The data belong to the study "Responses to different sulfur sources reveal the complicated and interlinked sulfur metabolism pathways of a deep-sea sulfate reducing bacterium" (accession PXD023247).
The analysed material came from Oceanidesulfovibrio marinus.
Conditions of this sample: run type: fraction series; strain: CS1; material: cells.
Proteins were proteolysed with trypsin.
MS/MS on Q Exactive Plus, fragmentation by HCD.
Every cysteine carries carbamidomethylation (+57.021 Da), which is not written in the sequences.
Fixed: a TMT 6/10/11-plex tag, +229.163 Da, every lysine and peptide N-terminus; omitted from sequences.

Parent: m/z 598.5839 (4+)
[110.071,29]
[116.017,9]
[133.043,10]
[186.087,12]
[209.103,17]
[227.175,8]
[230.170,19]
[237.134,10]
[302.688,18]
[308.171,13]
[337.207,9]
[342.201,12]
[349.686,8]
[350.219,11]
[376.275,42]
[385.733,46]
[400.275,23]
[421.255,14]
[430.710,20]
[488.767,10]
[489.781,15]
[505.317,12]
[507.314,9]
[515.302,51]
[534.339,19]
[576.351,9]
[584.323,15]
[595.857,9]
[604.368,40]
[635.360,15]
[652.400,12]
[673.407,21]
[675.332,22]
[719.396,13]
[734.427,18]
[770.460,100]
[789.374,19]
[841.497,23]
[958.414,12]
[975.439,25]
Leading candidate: GIDCNADILLVHAPPAEK
Match confidence: firm
Lower-ranked matches: -
PTMs: only the fixed ones
Calculated mass: 2390.3034 Da
Cleavages seen: 14 of 17
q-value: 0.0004
Source protein: Tungsten ABC transporter substrate-binding protein (DQK91_04890, A0A6P1ZKL6)
Measured neutral mass: 2390.306 Da
Termini: one end was not made by the enzyme
Stretches of unproven order: G1-I2, A6-D7, L10-V11
Labelled peaks:
[110.071,29] [Imm-H]
[116.017,9] [n/a]
[133.043,10] [Imm-C(cam)]
[186.087,12] [internal NA]
[209.103,17] [internal HA]
[227.175,8] [internal IL]
[230.170,19] [whole tag]
[237.134,10] [internal VH]
[302.688,18] [n/a]
[308.171,13] [internal VHA]
[337.207,9] [y4(2+)]
[342.201,12] [internal DIL]
[349.686,8] [n/a]
[350.219,11] [internal LVH]
[376.275,42] [y1]
[385.733,46] [y5(2+)]
[400.275,23] [b2]
[421.255,14] [y6(2+)]
[430.710,20] [n/a]
[488.767,10] [n/a]
[489.781,15] [y7(2+)]
[505.317,12] [y2]
[507.314,9] [n/a]
[515.302,51] [b3]
[534.339,19] [n/a]
[576.351,9] [y3]
[584.323,15] [n/a]
[595.857,9] [y9(2+)]
[604.368,40] [n/a]
[635.360,15] [n/a]
[652.400,12] [y10(2+)]
[673.407,21] [y4]
[675.332,22] [b4]
[719.396,13] [n/a]
[734.427,18] [n/a]
[770.460,100] [y5]
[789.374,19] [b5]
[841.497,23] [y6]
[958.414,12] [b7-NH3]
[975.439,25] [b7]